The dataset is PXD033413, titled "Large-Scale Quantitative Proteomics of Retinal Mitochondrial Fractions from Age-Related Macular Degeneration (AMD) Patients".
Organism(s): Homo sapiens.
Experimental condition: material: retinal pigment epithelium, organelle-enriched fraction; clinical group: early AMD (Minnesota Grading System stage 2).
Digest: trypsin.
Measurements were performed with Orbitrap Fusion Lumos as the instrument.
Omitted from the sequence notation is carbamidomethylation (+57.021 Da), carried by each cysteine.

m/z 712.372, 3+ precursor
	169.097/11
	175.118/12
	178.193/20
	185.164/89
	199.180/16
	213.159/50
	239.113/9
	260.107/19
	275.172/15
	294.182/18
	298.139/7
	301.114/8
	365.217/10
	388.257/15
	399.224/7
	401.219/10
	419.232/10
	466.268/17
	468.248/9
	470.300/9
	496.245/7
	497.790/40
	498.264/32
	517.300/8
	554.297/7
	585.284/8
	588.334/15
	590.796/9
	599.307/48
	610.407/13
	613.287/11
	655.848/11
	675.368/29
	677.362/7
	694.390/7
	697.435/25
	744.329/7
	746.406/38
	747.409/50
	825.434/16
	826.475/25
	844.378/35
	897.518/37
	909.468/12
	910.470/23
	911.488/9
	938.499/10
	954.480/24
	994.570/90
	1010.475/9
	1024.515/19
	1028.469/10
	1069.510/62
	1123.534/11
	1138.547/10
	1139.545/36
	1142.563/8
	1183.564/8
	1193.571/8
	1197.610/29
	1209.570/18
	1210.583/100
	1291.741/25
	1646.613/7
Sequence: VCFAQHTPSLPAESPRPLK, probability 0.90
Modifications: only the fixed ones
Molecular formula: C95H151N27O27S
Calculated monoisotopic mass: 2134.0993 Da
Share of listed intensity explained: 27%
Bonds covered: 8 of 18
Organism: Homo sapiens
Observed mass: 2134.094 Da
Order taken from the database: V1-C2, F3-T7, P8-S9, P15-K19
Peak assignments: 260.107 is b2 | 298.139 is internal-PAE | 466.268 is internal-PSLPA | 497.790 is y9²⁺ | 610.407 is y5 | 697.435 is y6 | 826.475 is y7 | 844.378 is b7 | 897.518 is y8 | 938.499 is y17²⁺ | 994.570 is y9 | 1028.469 is b9 | 1123.534 is b10-H2O | 1291.741 is y12
Looks chimeric with: LVADNYASAELGAK/2 at m/z 711.37, with 213.159 is b2 | 275.172 is y3 | 388.257 is y4 | 399.224 is b4 | 517.300 is y5 | 588.334 is y6 | 675.368 is y7 | 746.406 is y8 | 909.468 is y9 | 1138.547 is y11 | 1209.570 is y12